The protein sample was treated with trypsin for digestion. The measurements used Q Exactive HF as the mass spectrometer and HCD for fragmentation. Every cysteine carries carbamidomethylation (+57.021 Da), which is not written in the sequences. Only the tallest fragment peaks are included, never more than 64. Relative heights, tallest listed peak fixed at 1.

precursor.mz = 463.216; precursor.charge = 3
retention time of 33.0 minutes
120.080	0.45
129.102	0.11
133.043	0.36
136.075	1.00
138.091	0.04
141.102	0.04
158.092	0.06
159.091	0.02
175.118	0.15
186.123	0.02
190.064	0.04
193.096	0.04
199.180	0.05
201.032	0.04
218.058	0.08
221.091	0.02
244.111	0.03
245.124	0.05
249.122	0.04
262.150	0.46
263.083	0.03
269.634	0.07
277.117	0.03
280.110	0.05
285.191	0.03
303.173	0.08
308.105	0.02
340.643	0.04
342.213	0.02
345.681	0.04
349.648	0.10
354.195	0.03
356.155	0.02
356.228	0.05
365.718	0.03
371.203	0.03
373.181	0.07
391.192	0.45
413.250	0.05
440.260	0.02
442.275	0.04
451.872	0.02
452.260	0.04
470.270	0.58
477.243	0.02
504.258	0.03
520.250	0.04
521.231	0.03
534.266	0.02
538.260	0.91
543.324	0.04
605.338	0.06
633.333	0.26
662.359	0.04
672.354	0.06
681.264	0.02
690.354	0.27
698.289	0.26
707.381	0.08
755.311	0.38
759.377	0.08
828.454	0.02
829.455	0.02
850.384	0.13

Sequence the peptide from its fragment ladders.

Precursor m/z 463.216, charge 3+, neutral mass 1386.626 Da.

y series, C-terminal end first, starting from the mass of water plus a proton (19.018):
y1 175.118: +156.100 = R
y2 262.150: +87.032 = S
y3 391.192: +129.042 = E
y4 538.260: +147.068 = F
y5 698.289: +160.029 = C(+57.02)
y6 755.311: +57.022 = G
The gap from the last y ion to the whole peptide (MH+) is 632.32, which corresponds to residues not identified by this step

With a proton (1.007) as the starting point, the b ladder from the N-terminus reads:
b2 186.123: +185.116 = a gap that fits G + K (order open)
b3 285.191: +99.068 = V
b4 356.228: +71.037 = A
b5 413.250: +57.022 = G
b6 470.270: +57.020 = G
b7 633.333: +163.063 = Y
b8 690.354: +57.021 = G
b9 850.384: +160.030 = C(+57.02)

From these steps alone: <gap 185.116>VAGGYGCFESR.

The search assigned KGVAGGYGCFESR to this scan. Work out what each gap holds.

185.116 Da is KG, whose residues add up to 185.116.
Calculated mass 1386.635 Da; observed 1386.626 Da.

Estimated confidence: almost certain
Peak identities: imm F (120.080), imm C(cam) (133.043), imm Y (136.075), y1-NH3 (158.092), y1 (175.118), b2 (186.123), internal GC-CO (190.064), internal GY-CO (193.096), internal GC (218.058), internal GY (221.091), y2-NH3 (245.124), internal FE-CO (249.122), y2 (262.150), y4++ (269.634), internal FE (277.117), internal CF-CO (280.110), b3 (285.191), internal CF (308.105), y5-H2O++ (340.643), b8++ (345.681), y5++ (349.648), b4 (356.228), y3-H2O (373.181), y3 (391.192), b5 (413.250), a6 (442.275), b6-H2O (452.260), b6 (470.270), y4-H2O (520.250), y4-NH3 (521.231), y4 (538.260), a7 (605.338), b7 (633.333), a8 (662.359), y5-NH3 (681.264), b8 (690.354), y5 (698.289), y6 (755.311), b9 (850.384)